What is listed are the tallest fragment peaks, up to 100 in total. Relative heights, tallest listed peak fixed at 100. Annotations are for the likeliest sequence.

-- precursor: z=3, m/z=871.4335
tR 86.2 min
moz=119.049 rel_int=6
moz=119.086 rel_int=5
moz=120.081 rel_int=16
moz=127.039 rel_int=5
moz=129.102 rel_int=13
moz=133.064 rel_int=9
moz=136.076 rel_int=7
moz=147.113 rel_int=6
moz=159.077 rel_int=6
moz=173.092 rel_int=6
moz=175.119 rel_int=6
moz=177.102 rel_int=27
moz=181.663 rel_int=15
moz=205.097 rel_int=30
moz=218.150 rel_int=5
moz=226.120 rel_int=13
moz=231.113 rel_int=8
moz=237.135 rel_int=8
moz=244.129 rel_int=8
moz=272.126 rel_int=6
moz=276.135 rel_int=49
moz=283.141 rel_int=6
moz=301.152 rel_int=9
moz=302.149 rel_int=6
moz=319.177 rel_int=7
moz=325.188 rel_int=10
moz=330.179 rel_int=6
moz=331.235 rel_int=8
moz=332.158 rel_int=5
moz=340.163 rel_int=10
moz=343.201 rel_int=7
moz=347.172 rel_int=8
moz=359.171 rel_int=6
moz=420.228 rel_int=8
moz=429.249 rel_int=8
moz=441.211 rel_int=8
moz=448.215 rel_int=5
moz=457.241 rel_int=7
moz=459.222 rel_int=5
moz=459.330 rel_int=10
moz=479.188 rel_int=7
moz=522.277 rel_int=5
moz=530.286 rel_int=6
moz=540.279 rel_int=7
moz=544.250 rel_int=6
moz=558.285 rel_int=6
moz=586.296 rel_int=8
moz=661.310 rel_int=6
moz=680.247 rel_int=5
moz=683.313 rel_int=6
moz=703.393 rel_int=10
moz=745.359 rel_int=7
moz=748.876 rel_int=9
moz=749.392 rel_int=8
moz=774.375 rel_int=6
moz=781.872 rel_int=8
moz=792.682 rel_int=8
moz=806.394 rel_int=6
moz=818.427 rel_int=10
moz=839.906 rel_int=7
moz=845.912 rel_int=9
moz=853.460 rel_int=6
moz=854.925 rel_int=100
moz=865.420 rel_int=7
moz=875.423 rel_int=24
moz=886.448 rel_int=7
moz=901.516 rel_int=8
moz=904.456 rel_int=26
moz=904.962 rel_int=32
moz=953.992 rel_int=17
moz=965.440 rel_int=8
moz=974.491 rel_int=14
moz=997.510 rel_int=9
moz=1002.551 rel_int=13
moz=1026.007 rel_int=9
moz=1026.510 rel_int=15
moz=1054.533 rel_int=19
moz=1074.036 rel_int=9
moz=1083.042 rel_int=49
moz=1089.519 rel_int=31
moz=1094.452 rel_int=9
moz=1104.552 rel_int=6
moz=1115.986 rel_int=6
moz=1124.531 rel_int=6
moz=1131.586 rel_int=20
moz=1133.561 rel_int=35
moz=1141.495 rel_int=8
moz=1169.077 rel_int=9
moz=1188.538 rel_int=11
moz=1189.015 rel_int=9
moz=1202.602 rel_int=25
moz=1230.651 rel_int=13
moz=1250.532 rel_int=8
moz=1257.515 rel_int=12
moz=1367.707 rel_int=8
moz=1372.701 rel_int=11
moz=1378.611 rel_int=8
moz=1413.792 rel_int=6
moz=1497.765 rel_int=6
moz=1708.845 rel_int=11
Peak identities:
  147.113 y(1) +K
  218.150 y(2) +A
  331.235 y(3) +L
  459.330 y(4) +K
  703.393 y(6) +ED
  818.427 y(7) +D
  1002.551 y(9) +AL
  1131.586 y(10) +E
  1230.651 y(11) +V
  1367.707 y(12) +H
  748.876 y(13)^2 +E
  806.394 y(14)^2 +D
  1708.845 y(15) +P
  854.925 y(15)^2
  953.992 y(17)^2 +VV
  997.510 y(18)^2 +S
  1026.007 y(19)^2 +G
  1054.533 y(20)^2 +G
  1083.042 y(21)^2 +G
  1133.561 y(22)^2 +T
  1169.077 y(23)^2 +A
  205.097 b(2) +GF
  276.135 b(3) +A
  347.172 b(4) +A
  448.215 b(5) +T
  904.456 b(11)
  129.102 y(1)-H2O
  343.201 y(6)-H2O^2
  845.912 y(15)-H2O^2
  1074.036 y(21)-H2O^2
  544.250 b(7)-H2O
  886.448 b(11)-H2O
  177.102 a(2)
  319.177 a(4)
  865.420 precursor-H2O^3
  159.077 int(TG)
  173.092 int(AT)
  237.135 int(HV)
  244.129 int(DK)
  301.152 int(AATG)
  479.188 int(PDEH)
  120.081 F immonium
  1026.510 y(19)^2 iso1
Likeliest peptide: GFAATGGGSVVPDEHVEALDEDKLAK (prob. 99%)
Modified residues: none
Precursor error: +0.8 ppm
Cleavages seen: 21 of 25
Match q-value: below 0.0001
Precursor neutral mass: 2611.279 Da

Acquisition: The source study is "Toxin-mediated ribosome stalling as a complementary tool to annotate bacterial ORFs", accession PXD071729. Sampled organism(s): Mycobacterium tuberculosis H37Rv. For digestion, trypsin was used. MS instrument: Orbitrap Eclipse.